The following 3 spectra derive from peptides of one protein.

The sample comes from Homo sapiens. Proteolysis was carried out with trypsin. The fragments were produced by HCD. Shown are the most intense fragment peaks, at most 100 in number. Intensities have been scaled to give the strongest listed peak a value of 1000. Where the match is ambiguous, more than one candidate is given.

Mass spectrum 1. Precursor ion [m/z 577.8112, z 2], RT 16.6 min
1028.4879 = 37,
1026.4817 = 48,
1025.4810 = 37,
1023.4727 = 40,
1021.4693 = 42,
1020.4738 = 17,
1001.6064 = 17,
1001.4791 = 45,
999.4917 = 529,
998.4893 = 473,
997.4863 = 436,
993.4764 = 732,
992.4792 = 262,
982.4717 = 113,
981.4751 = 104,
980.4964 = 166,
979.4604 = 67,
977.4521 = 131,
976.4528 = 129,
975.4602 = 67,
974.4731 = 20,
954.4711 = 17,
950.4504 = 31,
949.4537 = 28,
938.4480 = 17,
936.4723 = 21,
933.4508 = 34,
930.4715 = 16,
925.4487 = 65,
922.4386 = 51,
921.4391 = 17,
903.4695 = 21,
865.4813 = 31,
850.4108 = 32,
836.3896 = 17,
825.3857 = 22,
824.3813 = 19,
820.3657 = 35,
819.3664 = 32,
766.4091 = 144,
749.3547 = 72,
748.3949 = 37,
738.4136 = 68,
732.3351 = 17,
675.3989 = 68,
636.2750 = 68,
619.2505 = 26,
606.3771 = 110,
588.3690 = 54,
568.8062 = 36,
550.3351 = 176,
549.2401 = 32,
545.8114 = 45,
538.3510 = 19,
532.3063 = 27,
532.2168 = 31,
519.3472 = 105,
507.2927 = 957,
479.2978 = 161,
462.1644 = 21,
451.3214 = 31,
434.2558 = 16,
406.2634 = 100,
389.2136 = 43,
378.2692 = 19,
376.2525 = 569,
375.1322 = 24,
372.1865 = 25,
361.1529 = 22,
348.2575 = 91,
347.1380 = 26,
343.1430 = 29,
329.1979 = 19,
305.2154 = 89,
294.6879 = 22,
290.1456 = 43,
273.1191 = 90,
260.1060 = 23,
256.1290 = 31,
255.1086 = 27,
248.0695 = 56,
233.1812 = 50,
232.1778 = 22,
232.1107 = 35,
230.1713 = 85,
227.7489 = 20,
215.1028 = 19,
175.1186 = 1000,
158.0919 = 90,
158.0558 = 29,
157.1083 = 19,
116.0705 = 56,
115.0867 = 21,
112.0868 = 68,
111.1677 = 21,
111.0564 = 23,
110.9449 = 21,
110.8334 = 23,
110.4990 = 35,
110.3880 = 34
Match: [TMTpro]-TLSC[Carbamidomethyl]VDR
ID confidence: high
Other possibilities: none in contention
Fragment annotation:
112.0868	imm. R-17
157.1083	y1-18
158.0919	y1-17
175.1186	y1
273.1191	y2-17
290.1456	y2
305.2154	intact tag
343.1430	internal LSC[Carbamidomethyl]-18
347.1380	internal SC[Carbamidomethyl]V
361.1529	internal LSC[Carbamidomethyl]
372.1865	y3-17
375.1322	internal C[Carbamidomethyl]VD
378.2692	a1
389.2136	y3
406.2634	b1
462.1644	internal SC[Carbamidomethyl]VD
519.3472	b2
532.2168	y4-17
549.2401	y4
568.8062	prec-18^2+
588.3690	b3-18
606.3771	b3
619.2505	y5-17
636.2750	y5
732.3351	y6-17
738.4136	a4
748.3949	b4-18
749.3547	y6
766.4091	b4
865.4813	b5
980.4964	b6

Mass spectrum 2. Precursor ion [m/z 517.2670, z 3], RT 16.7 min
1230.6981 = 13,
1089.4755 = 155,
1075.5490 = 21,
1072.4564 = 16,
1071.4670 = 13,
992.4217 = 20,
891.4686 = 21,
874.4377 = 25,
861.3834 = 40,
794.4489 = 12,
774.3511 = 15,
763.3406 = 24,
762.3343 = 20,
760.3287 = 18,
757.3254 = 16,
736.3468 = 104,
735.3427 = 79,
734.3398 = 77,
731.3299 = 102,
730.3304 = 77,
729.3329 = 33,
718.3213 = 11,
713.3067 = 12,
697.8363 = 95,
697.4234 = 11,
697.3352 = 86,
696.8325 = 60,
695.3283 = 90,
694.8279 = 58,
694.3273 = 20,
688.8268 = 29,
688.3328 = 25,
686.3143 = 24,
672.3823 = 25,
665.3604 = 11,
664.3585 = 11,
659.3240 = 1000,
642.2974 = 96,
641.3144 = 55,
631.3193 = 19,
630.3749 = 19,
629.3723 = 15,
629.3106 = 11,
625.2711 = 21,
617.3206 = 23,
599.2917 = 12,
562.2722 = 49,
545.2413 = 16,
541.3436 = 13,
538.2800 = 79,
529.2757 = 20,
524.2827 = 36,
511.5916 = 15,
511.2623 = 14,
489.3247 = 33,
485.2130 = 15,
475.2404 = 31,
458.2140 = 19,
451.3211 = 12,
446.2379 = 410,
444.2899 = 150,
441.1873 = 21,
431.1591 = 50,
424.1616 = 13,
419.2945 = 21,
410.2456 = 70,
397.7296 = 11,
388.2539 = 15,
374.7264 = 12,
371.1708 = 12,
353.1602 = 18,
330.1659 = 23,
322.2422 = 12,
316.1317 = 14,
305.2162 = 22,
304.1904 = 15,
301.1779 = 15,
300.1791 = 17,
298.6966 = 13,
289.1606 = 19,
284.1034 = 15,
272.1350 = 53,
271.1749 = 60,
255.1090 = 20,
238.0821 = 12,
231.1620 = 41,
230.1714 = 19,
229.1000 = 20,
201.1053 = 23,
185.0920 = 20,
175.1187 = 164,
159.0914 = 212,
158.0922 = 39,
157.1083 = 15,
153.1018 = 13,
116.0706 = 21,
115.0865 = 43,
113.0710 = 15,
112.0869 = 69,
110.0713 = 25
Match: [TMTpro]-RPMSDPSWNR
ID confidence: high
Other possibilities: none in contention
Fragment annotation:
112.0869	imm. R-17
157.1083	y1-18
158.0922	y1-17
159.0914	imm. W
175.1187	y1
185.0920	internal PS
201.1053	internal PM-28
229.1000	internal PM
231.1620	b1^2+
271.1749	b2-17^2+
272.1350	y2-17
289.1606	y2
305.2162	intact tag
316.1317	internal PMS
330.1659	y5^2+
353.1602	internal PSW-18
371.1708	internal PSW
431.1591	internal PMSD
446.2379	b5^2+
458.2140	y3-17
475.2404	y3
485.2130	internal PSWN
511.2623	prec-18^3+
511.5916	prec-17^3+
529.2757	b7-18^2+
538.2800	b7^2+
541.3436	b2-17
545.2413	y9^2+
562.2722	y4
631.3193	b8^2+
641.3144	y5-18
642.2974	y5-17
659.3240	y5
672.3823	b3-17
688.3328	b9^2+
757.3254	y6-17
774.3511	y6
861.3834	y7
874.4377	b5-17
891.4686	b5
992.4217	y8
1071.4670	y9-18
1072.4564	y9-17
1075.5490	b7
1089.4755	y9

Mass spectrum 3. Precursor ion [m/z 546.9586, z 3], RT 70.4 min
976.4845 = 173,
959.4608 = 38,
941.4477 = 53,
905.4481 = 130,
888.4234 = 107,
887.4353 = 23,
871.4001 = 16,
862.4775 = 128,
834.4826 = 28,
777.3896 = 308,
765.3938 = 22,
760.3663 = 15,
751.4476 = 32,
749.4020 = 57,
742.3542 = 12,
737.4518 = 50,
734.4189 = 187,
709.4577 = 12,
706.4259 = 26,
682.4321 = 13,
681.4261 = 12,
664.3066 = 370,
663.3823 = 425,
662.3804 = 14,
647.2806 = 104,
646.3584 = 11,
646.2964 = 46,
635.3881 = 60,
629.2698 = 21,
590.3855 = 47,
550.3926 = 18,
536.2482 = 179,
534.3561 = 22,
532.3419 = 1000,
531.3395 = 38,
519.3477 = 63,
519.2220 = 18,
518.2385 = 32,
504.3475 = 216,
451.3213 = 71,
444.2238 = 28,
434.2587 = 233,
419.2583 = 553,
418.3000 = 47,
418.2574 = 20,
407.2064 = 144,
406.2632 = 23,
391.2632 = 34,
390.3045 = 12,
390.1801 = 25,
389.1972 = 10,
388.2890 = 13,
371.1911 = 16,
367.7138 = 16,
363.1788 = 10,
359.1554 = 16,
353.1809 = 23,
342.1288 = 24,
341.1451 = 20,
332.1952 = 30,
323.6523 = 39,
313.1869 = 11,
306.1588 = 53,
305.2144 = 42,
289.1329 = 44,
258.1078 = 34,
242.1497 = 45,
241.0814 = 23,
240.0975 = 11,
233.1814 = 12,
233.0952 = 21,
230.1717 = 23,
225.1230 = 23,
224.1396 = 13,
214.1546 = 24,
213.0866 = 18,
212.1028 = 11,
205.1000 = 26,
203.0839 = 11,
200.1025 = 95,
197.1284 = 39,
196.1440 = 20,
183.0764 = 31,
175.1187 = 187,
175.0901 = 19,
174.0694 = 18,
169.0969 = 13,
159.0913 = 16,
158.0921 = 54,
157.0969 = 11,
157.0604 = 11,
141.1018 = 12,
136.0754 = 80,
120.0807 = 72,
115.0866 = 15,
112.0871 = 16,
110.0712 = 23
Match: [TMTpro]-NLMAQLQETMR
ID confidence: high
Other possibilities: none in contention
Fragment annotation:
112.0871	imm. R-17
158.0921	y1-17
175.0901	internal MA-28
175.1187	y1
200.1025	internal AQ
203.0839	internal MA
205.1000	internal TM-28
214.1546	internal QL-28
233.0952	internal TM
240.0975	internal QE-18
242.1497	internal QL
258.1078	internal QE
289.1329	y2-17
305.2144	intact tag
306.1588	y2
313.1869	internal AQL
323.6523	y5-18^2+
341.1451	internal QET-18
353.1809	internal LQE-18
359.1554	internal QET
371.1911	internal LQE
389.1972	y6^2+
390.1801	y3-17
391.2632	a1
407.2064	y3
419.2583	b1
444.2238	y7-18^2+
504.3475	a2
518.2385	y4-18
519.2220	y4-17
532.3419	b2
536.2482	y4
635.3881	a3
646.2964	y5-18
646.3584	b3-17
647.2806	y5-17
663.3823	b3
664.3066	y5
706.4259	a4
734.4189	b4
760.3663	y6-17
777.3896	y6
834.4826	a5
862.4775	b5
887.4353	y7-18
888.4234	y7-17
905.4481	y7
959.4608	y8-17
976.4845	y8

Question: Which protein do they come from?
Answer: GTPase-activating protein and VPS9 domain-containing protein 1 (GAPVD1, Q14C86).

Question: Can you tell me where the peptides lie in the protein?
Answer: TLSCVDR (290-296), RPMSDPSWNR (911-920), NLMAQLQETMR (1176-1186).

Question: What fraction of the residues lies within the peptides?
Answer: Together they cover 28 out of 1478 residues (2%).